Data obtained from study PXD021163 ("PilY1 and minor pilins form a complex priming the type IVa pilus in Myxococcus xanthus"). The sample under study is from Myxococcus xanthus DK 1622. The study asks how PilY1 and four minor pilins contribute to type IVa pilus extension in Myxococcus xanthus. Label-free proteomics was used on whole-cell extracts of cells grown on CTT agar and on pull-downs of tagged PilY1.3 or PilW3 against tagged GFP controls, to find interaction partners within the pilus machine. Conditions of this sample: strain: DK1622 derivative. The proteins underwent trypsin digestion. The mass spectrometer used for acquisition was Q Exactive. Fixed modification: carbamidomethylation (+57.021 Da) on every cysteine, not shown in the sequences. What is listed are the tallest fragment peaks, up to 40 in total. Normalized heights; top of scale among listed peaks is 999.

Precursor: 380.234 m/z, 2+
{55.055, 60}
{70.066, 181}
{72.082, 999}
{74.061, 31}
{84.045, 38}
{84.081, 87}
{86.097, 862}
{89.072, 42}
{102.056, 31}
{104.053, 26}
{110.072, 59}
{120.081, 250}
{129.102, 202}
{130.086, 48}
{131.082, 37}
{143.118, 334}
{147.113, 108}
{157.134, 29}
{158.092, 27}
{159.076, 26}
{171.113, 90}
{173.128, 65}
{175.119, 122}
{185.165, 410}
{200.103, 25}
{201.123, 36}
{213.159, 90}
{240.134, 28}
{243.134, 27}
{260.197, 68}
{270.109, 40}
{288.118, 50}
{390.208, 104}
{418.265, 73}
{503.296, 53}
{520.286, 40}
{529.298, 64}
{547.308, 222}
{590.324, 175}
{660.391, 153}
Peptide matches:
1) VLEGTLK (prob. 99%)
Modifications: none
Monoisotopic mass: 758.4538 Da
Share of listed intensity explained: 68%
Backbone bonds with an ion: 5 of 6
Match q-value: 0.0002
Protein's organism: Myxococcus xanthus
Neutral mass: 758.453 Da
What each peak is:
{55.055, 60} = n/a
{70.066, 181} = n/a
{72.082, 999} = immonium V
{74.061, 31} = immonium T
{84.045, 38} = immonium E-H2O
{84.081, 87} = immonium K-NH3
{86.097, 862} = immonium L/I
{89.072, 42} = n/a
{102.056, 31} = immonium E
{104.053, 26} = n/a
{110.072, 59} = n/a
{120.081, 250} = n/a
{129.102, 202} = y1-H2O
{130.086, 48} = y1-NH3
{131.082, 37} = internal-GT-CO
{143.118, 334} = n/a
{147.113, 108} = y1
{157.134, 29} = n/a
{158.092, 27} = n/a
{159.076, 26} = internal-GT
{171.113, 90} = n/a
{173.128, 65} = n/a
{175.119, 122} = n/a
{185.165, 410} = a2
{200.103, 25} = n/a
{201.123, 36} = y4-NH3 2+
{213.159, 90} = b2
{240.134, 28} = n/a
{243.134, 27} = internal-LE
{260.197, 68} = y2
{270.109, 40} = internal-EGT-H2O
{288.118, 50} = internal-EGT
{390.208, 104} = n/a
{418.265, 73} = y4
{503.296, 53} = n/a
{520.286, 40} = n/a
{529.298, 64} = y5-H2O
{547.308, 222} = y5
{590.324, 175} = n/a
{660.391, 153} = y6